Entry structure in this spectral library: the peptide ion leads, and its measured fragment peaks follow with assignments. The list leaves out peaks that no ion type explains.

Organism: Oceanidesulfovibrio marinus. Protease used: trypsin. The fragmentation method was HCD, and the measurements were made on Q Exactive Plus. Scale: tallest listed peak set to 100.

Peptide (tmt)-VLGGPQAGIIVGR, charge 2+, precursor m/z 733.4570
[158.0921, 7][y1-NH3] [175.1187, 45][y1] [230.1698, 100][cleaved tag] [232.1398, 7][y2]
[301.2430, 23][a1] [329.2377, 56][b1] [442.3221, 25][b2] [499.3432, 10][b3]
[556.3643, 11][b4] [909.5344, 9][b8] [910.5443, 10][y9] [967.5660, 7][y10]
[1022.6204, 6][b9] [1024.5879, 24][y11] [1137.6726, 30][y12]
Assignment confidence: 99%

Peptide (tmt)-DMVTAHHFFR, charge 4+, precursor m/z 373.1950
[104.0532, 13][imm M] [110.0715, 100][imm H] [120.0808, 17][imm F] [175.1188, 34][y1]
[230.1701, 13][cleaved tag] [303.6606, 28][y4^2+] [310.1499, 15][int. TAH] [322.1871, 11][y2]
[345.1967, 100][b1] [407.7083, 9][y6^2+] [448.2418, 26][a2] [458.2327, 32][y7^2+]
[469.2552, 35][y3] [476.2370, 78][b2] [575.3063, 8][b3] [606.3141, 61][y4]
[743.3730, 11][y5]
Assignment confidence: 99%

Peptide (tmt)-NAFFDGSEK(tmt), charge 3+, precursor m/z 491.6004
[102.0552, 5][imm E] [117.0660, 2][int. GS-CO] [120.0808, 100][imm F] [145.0606, 4][int. GS]
[173.0556, 2][int. DG] [189.0869, 3][int. SE-CO] [199.0711, 2][int. SE-H2O] [217.0817, 3][int. SE]
[230.1698, 20][cleaved tag] [244.1570, 6][y2-H2O^2+] [263.1020, 11][int. FD] [316.1843, 3][y4-H2O^2+]
[344.2123, 9][b1] [376.2749, 56][y1] [387.2547, 8][a2] [415.2494, 44][b2]
[487.3069, 8][y2-H2O] [505.3173, 24][y2] [534.3220, 7][a3] [562.3177, 51][b3]
[592.3490, 7][y3] [631.3599, 4][y4-H2O] [649.3710, 10][y4] [681.3943, 2][a4]
[709.3853, 7][b4] [746.3862, 5][y5-H2O] [764.3976, 6][y5] [824.4136, 6][b5]
[881.4371, 3][b6]
Assignment confidence: 99%

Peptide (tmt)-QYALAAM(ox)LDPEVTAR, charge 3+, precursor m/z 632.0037
[136.0755, 7][imm Y] [158.0923, 6][y1-NH3] [175.1187, 39][y1] [230.1698, 39][cleaved tag]
[336.6866, 18][y6^2+] [347.2027, 7][y3] [358.2278, 7][b1] [376.1523, 7][int. M(ox)LD]
[446.2705, 12][y4] [521.2912, 10][b2] [575.3122, 7][y5] [592.3281, 29][b3]
[672.3668, 100][y6] [705.4125, 41][b4] [787.3940, 16][y7] [847.4852, 25][b6]
[900.4776, 14][y8]
Assignment confidence: 99%